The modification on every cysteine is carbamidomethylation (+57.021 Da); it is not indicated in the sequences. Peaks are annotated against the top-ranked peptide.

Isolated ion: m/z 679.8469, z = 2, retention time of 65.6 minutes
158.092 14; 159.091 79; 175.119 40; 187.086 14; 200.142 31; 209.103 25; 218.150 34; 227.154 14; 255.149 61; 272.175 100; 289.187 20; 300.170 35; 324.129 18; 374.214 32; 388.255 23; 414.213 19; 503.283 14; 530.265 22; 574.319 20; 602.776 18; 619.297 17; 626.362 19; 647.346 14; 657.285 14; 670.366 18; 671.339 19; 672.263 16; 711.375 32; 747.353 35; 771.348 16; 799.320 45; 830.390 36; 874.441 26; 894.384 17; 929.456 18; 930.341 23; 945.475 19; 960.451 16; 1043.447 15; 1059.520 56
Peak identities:
272.175: a(2)
159.091: imm. W
1059.520: y(10)
300.170: b(2)
218.150: y(2)
711.375: y(7)
874.441: y(8)
209.103: int(HA)
388.255: y(4)
530.265: y(10)++
574.319: y(6)
289.187: y(3)
414.213: b(3)
671.339: precursor-NH3++
945.475: y(9)
324.129: int(HAD)
503.283: y(5)
Putative IDs:
#1 WLNAYHADVAAK (prob. 0.99)
PTMs: none; Precursor error: +1.0 ppm; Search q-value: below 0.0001; From protein: Metallopeptidase, family M24 (SPO2857, Q5LPJ1); Protein positions: 565-576; Species: Ruegeria pomeroyi; Observed mass: 1357.679 Da; Order taken from the database: W1-L2, A11-K12

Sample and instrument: The study's record names Alteromonas macleodii and Ruegeria pomeroyi DSS-3. Sample details: strain: DSS-3; material: cells; medium: acetate. Proteins were proteolysed with trypsin. Spectrometer: Orbitrap Fusion.